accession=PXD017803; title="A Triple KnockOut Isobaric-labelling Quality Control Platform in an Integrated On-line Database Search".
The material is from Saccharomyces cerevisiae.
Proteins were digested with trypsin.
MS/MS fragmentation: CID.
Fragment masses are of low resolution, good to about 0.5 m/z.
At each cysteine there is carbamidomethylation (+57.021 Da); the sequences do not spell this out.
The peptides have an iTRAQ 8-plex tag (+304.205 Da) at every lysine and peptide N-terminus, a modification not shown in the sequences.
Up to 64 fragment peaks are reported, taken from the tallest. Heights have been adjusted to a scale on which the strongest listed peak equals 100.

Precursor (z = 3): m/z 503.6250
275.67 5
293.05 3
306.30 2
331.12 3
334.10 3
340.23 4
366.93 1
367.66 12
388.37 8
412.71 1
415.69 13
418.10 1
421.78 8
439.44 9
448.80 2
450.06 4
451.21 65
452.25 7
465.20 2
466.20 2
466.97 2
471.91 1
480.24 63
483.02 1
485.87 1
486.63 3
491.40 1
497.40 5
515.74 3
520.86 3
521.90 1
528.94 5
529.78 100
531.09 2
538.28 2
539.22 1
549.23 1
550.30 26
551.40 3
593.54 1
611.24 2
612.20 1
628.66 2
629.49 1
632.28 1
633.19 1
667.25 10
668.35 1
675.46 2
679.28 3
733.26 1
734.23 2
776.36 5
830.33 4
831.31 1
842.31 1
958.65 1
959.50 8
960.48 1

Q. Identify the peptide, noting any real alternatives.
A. SFQYEVK [confident, 99%]

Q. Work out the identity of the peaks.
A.
ion	m/z
b6++	529.78
y1	451.21
b5++	480.24
y2	550.30
b4++	415.69
b3	667.25
y4++	421.78
b5	959.50
y1 isotope	452.25
y2++	275.67
y3++	340.23
b4	830.33
b6-H2O++	520.86
y2 isotope	551.40
y3	679.28
b4 isotope	831.31
b3 isotope	668.35
b5 isotope	960.48